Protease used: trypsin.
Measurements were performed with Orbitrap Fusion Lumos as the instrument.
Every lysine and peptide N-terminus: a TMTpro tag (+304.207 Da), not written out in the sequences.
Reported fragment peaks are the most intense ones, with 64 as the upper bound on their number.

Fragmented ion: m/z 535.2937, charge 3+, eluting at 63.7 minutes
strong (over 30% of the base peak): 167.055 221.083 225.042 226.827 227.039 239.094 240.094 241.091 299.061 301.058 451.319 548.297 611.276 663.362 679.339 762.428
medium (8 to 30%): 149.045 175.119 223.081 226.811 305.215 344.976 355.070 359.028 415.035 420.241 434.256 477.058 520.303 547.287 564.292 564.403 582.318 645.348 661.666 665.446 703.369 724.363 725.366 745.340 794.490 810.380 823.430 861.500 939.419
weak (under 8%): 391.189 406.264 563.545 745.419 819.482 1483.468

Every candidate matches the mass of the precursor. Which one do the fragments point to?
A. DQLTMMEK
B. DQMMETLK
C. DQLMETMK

Choose B, DQMMETLK.

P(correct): 0.99
Fragment assignments:
| m/z | ion |
|---|---|
| 451.32 | y1+ +K |
| 564.40 | y2+ +L |
| 665.45 | y3+ +T |
| 794.49 | y4+ +E |
| 420.24 | b1+ +D |
| 548.30 | b2+ +Q |
| 679.34 | b3+ +M |
| 810.38 | b4+ +M |
| 939.42 | b5+ +E |
| 520.30 | a2+ |
| 305.22 | cleaved tag |